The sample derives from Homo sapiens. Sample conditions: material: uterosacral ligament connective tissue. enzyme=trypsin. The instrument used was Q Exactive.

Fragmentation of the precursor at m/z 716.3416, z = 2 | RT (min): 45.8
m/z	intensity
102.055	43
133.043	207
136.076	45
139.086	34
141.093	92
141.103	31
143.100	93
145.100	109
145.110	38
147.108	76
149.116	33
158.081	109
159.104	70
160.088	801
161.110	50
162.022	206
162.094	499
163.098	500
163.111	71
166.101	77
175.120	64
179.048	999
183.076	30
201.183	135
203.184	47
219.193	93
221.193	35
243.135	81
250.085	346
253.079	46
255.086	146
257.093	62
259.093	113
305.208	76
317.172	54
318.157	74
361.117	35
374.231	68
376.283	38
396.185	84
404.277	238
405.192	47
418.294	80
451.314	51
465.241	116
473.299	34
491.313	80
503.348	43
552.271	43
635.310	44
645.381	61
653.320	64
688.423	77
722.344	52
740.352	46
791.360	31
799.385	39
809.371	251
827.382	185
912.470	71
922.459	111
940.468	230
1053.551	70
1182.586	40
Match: (itraq8)-C(cam)STSSLLEAC(cam), very strong
Molecular formula: C50[13C]7H98N15[15N]O22S2
Monoisotopic mass: 1430.6688 Da
Share of listed intensity explained: 38%
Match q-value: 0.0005
Source protein: Serotransferrin (TF, P02787)
Species: Homo sapiens
Observed mass: 1430.669 Da
Specificity: one end was not made by the enzyme
Stretches of unproven order: none
Fragment assignments: imm. E at 102.055; imm. C(cam) at 133.043; y1 at 179.048; y2 at 250.085; y3-H2O at 361.117; b1 at 465.241; b2 at 552.271; b3-H2O at 635.310; b3 at 653.320; b4-H2O at 722.344; b4 at 740.352; a5 at 799.385; b5-H2O at 809.371; b5 at 827.382; a6 at 912.470; b6-H2O at 922.459; b6 at 940.468; b7 at 1053.551; b8 at 1182.586